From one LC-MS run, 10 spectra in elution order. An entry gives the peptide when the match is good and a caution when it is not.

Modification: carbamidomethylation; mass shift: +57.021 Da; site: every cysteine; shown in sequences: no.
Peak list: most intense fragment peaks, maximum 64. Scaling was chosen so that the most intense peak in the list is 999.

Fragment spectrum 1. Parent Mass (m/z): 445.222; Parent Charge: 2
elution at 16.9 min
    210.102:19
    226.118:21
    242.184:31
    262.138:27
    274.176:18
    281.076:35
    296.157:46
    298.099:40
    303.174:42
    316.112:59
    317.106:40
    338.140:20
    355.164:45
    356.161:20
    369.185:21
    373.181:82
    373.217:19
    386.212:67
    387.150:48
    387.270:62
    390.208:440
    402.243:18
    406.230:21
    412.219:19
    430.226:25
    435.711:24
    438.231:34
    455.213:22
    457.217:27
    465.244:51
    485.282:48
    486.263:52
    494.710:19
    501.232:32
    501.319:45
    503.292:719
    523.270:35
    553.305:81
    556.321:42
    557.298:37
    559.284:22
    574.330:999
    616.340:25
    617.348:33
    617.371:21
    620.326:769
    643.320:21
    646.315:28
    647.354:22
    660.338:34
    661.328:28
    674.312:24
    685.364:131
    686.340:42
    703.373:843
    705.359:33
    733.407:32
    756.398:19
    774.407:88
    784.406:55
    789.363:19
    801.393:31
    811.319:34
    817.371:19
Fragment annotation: 303.174 y2; 390.208 y3; 503.292 y4; 574.330 y5; 703.373 y6; 774.407 y7; 316.112 b3; 387.150 b4; 373.181 y3-NH3; 485.282 y4-H2O; 486.263 y4-NH3; 556.321 y5-H2O; 557.298 y5-NH3; 685.364 y6-H2O; 686.340 y6-NH3; 756.398 y7-H2O; 298.099 b3-H2O
Assignment: DAEALSQR [near certain]
Source protein: Myosin-10 (MYH10, P35580)

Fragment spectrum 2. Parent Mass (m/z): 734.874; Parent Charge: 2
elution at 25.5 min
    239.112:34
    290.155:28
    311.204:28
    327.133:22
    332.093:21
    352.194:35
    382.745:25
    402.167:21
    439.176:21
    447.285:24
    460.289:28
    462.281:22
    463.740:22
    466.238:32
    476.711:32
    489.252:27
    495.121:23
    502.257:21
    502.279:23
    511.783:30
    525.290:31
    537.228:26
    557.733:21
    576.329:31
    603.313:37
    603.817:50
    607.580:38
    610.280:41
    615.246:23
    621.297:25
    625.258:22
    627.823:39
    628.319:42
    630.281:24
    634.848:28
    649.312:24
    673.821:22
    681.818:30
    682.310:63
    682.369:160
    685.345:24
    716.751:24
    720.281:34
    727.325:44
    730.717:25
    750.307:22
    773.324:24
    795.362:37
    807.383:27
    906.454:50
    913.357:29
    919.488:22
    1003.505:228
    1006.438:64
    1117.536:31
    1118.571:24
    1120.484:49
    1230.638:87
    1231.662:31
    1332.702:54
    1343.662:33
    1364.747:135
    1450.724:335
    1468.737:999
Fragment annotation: 460.289 y4; 906.454 y8; 1003.505 y9; 502.257 y9^2+; 1117.536 y10; 1230.638 y11; 239.112 b2; 352.194 b3; 466.238 b4; 1468.737 precursor
Assignment: HTLNPEETSSVVR [very likely]
Source protein: Nucleoporin NUP188 (NUP188, Q5SRE5)

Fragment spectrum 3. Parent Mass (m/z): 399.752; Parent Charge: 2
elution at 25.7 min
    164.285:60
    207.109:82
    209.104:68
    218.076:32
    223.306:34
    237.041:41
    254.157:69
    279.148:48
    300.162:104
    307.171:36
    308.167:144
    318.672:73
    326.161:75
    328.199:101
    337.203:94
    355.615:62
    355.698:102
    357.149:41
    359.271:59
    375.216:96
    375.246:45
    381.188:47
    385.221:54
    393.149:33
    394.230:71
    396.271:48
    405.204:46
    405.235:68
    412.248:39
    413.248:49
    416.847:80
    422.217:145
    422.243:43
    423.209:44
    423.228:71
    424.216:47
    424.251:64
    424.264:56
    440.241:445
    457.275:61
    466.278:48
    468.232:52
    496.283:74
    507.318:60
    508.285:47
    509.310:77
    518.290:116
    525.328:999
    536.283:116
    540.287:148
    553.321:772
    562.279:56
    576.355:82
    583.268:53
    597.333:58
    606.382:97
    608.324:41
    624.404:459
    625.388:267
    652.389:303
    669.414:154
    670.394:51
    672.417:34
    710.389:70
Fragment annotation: none made
Assignment: not identified

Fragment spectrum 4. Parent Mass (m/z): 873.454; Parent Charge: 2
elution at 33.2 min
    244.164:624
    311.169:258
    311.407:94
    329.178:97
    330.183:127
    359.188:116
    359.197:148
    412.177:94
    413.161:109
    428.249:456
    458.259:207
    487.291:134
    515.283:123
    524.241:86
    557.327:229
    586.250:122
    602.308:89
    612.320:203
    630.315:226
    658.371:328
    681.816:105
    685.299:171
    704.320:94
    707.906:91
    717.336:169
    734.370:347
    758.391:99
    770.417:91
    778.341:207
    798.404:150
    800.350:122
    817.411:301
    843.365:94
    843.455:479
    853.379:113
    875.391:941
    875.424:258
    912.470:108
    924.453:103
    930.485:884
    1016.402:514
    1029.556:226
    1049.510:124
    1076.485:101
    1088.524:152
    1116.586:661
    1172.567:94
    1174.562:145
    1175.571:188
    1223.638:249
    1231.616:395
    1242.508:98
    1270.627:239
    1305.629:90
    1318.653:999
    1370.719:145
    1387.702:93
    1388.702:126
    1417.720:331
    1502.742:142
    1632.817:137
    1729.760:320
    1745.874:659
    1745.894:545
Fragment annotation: 244.164 y2; 359.188 y3; 458.259 y4; 557.327 y5; 658.371 y6; 843.455 y8; 930.485 y9; 1029.556 y10; 1116.586 y11; 1231.616 y12; 1318.653 y13; 1417.720 y14; 1632.817 y16; 329.178 b3; 428.249 b4; 515.283 b5; 630.315 b6; 717.336 b7; 1088.524 b11; 1387.702 b14; 1502.742 b15; 912.470 y9-H2O; 311.169 b3-H2O; 798.404 b8-H2O; 1270.627 b13-H2O; 602.308 a6; 1745.894 precursor; 1388.702 b14 M+1
Assignment: LSQVSDSVSGQTVVDPK [near certain]
Source protein: Pre-mRNA-processing factor 6 (PRPF6, O94906)

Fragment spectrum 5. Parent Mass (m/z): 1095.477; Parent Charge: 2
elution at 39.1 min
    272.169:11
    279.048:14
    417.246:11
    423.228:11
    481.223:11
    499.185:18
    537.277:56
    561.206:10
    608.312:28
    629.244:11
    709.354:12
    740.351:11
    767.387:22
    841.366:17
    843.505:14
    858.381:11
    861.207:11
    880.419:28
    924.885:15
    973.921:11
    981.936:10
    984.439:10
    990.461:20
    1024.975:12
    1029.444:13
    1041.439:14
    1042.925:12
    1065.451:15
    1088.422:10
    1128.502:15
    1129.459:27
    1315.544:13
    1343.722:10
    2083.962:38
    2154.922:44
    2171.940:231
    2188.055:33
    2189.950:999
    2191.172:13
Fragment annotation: 423.228 y3; 537.277 y4; 608.312 y5; 709.354 y6; 1041.439 y9; 858.381 b8; 1315.544 y12-NH3; 841.366 b8-NH3
Assignment: QTLGQNDTGFSCDGTANTFR [very likely]
Source protein: BTB/POZ domain-containing protein 1 (BTBD1, Q9H0C5)

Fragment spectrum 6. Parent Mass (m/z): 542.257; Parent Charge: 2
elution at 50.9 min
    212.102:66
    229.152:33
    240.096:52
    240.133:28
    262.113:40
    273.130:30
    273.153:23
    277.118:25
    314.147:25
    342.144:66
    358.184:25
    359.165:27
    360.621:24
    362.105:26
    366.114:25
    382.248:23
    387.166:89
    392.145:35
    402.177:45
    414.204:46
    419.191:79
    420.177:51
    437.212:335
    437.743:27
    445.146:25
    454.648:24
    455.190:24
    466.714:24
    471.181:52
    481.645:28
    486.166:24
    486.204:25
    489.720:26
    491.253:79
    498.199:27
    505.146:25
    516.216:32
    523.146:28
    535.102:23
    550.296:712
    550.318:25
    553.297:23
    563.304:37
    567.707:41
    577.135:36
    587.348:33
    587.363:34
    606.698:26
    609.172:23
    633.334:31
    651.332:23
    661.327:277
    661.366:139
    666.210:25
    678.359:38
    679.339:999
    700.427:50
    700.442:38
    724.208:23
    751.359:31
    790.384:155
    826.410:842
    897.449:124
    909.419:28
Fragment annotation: none made
Assignment: no confident match

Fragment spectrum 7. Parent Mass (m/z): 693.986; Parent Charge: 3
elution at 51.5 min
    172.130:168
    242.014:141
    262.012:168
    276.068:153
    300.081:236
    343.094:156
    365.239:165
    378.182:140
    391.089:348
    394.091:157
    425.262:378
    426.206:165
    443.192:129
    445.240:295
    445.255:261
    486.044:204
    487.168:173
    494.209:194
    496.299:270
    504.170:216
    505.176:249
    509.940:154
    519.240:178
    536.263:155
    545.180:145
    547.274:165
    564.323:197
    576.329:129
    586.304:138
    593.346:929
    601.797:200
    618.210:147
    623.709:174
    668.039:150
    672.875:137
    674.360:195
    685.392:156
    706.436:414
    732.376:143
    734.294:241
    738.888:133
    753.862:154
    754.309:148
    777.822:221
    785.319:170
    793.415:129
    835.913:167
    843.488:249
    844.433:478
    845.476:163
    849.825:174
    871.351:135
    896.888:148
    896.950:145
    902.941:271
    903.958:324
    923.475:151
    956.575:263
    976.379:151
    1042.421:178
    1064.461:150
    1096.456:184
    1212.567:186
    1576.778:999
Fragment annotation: 425.262 y3; 496.299 y4; 593.346 y5; 706.436 y6; 843.488 y7; 956.575 y8; 674.360 y11^2+; 1576.778 y13; 902.941 y15^2+; 276.068 b2; 391.089 b3; 504.170 b4; 618.210 b5; 896.888 b15^2+; 576.329 y5-NH3
Assignment: DCDINDDEFLHLPAHLR [near certain]
Source protein: Mitochondrial import inner membrane translocase subunit Tim29 (TIMM29, Q9BSF4)

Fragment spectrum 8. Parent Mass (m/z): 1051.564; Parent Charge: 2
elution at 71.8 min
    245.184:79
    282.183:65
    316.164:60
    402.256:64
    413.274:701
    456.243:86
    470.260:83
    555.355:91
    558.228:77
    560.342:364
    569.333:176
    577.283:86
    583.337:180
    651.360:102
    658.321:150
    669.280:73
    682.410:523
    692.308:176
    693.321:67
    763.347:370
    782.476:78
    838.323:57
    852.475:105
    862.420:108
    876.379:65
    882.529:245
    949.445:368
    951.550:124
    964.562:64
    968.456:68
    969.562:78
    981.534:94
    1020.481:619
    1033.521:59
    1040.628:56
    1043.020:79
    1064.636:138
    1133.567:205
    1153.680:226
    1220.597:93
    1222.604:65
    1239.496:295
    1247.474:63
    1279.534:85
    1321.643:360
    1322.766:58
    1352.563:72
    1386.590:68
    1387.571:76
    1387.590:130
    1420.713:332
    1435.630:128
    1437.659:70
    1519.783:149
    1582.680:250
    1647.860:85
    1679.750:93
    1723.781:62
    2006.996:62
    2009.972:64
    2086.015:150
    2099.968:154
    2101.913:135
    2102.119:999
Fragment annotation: 577.283 y5; 692.308 y6; 763.347 y7; 862.420 y8; 949.445 y9; 1020.481 y10; 1133.567 y11; 1220.597 y12; 1321.643 y13; 1420.713 y14; 1519.783 y15; 583.337 b5; 682.410 b6; 882.529 b8; 969.562 b9; 1153.680 b11; 951.550 b9-H2O; 1064.636 b10-H2O; 1322.766 b13-NH3; 2102.119 precursor; 456.243 internal-EQVV; 470.260 internal-VLEQ
Assignment: LVLEQVVTSIASVADTAEEK [near certain]
Source protein: Importin-5 (IPO5, O00410)

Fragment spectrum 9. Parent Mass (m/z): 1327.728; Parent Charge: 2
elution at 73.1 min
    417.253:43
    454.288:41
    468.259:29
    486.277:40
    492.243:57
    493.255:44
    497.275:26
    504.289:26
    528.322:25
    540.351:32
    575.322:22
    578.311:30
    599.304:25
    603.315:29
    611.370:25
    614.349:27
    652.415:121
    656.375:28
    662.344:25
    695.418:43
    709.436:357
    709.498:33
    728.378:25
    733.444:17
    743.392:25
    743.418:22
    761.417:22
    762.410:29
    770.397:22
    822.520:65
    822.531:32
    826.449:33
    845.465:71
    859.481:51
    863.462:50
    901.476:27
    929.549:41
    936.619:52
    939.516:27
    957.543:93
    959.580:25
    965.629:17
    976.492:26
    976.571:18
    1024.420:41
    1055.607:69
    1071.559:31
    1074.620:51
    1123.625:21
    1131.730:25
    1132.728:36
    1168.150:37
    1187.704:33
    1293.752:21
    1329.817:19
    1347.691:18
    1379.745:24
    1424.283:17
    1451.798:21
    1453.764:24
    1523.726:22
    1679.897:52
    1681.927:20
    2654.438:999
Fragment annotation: 652.415 y6; 709.436 y7; 822.520 y8; 1131.730 y11; 1451.798 y13; 1679.897 y15; 492.243 b5; 662.344 b7; 761.417 b8; 1074.620 b11; 1523.726 b14; 957.543 b10-H2O; 2654.438 precursor
Assignment: FSSAVGLVTIVECCPVLLGPPLLGR [very likely]
Source protein: Monocarboxylate transporter 1 (SLC16A1, P53985)

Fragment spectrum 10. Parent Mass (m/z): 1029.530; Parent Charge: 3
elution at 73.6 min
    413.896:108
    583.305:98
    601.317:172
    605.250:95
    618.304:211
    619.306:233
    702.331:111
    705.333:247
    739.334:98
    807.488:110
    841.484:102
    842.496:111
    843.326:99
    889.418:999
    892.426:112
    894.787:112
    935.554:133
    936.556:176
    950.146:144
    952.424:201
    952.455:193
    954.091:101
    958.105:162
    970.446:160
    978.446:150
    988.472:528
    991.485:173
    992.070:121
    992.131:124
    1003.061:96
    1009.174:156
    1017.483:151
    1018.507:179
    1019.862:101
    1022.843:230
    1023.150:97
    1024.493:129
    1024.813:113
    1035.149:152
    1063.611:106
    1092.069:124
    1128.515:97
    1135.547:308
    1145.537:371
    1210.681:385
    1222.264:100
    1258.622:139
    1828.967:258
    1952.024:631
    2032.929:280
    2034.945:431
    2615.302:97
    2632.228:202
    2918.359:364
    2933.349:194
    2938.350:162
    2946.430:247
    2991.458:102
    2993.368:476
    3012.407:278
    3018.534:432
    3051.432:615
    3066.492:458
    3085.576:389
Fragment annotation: 618.304 y5; 705.333 y6; 1017.483 y9; 1145.537 y10; 1258.622 y11; 1952.024 y17; 2615.302 y23; 601.317 b6; 889.418 b9; 988.472 b10; 1135.547 b11; 1828.967 b17; 1128.515 y10-NH3; 583.305 b6-H2O
Assignment: TSLAVECGAVFPLLEQLLQQPSSPSCVR [very likely]
Source protein: Importin-13 (IPO13, O94829)

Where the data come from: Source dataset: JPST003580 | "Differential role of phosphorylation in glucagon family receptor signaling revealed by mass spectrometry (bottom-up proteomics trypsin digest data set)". The sample material stems from Homo sapiens. Protease used: trypsin.